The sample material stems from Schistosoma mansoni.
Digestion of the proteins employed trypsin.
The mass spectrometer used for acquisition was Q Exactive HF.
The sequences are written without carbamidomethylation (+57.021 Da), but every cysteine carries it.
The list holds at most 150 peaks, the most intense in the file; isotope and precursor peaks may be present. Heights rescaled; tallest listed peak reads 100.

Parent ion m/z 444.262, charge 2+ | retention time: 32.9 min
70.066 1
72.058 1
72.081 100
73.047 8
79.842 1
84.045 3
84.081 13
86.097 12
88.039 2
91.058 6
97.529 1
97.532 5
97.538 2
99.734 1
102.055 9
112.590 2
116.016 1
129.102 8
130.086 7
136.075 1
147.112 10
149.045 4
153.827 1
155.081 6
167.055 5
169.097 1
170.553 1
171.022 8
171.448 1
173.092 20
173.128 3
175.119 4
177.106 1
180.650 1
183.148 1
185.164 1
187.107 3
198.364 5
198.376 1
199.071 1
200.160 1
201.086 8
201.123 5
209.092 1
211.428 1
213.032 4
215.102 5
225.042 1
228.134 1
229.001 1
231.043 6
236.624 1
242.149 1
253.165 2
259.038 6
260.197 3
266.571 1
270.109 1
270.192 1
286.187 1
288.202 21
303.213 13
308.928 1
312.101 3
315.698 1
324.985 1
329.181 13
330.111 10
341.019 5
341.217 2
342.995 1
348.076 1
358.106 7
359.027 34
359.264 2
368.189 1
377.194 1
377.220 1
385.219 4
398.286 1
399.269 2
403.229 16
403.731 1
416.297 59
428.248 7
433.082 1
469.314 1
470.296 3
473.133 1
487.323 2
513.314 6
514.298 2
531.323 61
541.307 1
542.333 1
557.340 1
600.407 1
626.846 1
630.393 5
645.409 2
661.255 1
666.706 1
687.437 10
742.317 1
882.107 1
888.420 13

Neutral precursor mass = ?
The m/z less the proton mass (1.00728), all multiplied by 2, is 886.509 Da.

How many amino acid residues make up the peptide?
It has 8 residues.

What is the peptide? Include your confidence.
AESIQVIK, high, 99%

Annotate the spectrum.
147.112	y1
260.197	y2
359.264	y3
487.323	y4
600.407	y5
687.437	y6
201.086	b2
129.102	y1-H2O
130.086	y1-NH3
469.314	y4-H2O
470.296	y4-NH3
270.109	b3-H2O
173.092	a2
329.181	int SIQ
341.217	int IQV
428.248	int SIQV
72.081	imm(V)
84.045	imm(E-H2O)
84.081	imm(K-NH3)
86.097	imm(L/I)
102.055	imm(E)

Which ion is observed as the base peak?
mz=72.081; ion=imm(V); description=the immonium ion of valine

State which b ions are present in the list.
b2.

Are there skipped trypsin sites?
Zero missed sites.